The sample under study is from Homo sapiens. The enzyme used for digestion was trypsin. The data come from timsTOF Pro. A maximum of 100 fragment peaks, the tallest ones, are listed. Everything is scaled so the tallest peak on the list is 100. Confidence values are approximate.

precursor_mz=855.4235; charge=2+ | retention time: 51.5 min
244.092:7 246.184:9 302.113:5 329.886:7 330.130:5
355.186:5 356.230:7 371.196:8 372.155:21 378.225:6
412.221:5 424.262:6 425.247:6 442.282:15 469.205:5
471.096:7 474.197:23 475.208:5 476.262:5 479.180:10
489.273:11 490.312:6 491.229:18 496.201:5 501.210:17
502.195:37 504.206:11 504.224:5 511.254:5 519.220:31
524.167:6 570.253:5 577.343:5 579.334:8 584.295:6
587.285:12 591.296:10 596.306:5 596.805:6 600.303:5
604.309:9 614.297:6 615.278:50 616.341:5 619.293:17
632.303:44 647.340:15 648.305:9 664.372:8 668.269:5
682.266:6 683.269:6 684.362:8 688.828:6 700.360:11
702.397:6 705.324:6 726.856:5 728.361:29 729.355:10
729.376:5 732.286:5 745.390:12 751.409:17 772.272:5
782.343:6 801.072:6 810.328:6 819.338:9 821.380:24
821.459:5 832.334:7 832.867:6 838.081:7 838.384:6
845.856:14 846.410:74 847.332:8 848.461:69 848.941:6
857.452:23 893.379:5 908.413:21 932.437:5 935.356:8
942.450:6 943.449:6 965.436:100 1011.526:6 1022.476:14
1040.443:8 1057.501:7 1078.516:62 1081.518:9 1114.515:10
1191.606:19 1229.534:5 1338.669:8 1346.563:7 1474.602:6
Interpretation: QENFILGSC[+71.0371]GTDQVK
Estimated confidence: firm, 99%
Modifications: propionamide on C9
Intensity explained: 49%
Protein: Protein rogdi homolog (ROGDI, Q9GZN7)
Taxon: Homo sapiens
Observed mass: 1708.832 Da
Order not fixed by the main ion series: Q1-E2, G10-T11, D12-Q13, V14-K15
Fragment ions: 244.092 -> internal EN | 246.184 -> y2 | 356.230 -> y3-H2O | 372.155 -> b3 | 489.273 -> y4 | 501.210 -> b4-H2O | 502.195 -> b4-NH3 | 519.220 -> b4 | 596.306 -> y11^2 | 596.805 -> y11^2 13C | 604.309 -> a5 | 614.297 -> b5-H2O | 615.278 -> b5-NH3 | 632.303 -> b5 | 647.340 -> y6 | 726.856 -> y13^2 | 728.361 -> b6-NH3 | 745.390 -> b6 | 821.380 -> y7 | 846.410 -> precursor-H2O^2 | 908.413 -> y8 | 965.436 -> y9 | 1078.516 -> y10 | 1191.606 -> y11 | 1338.669 -> y12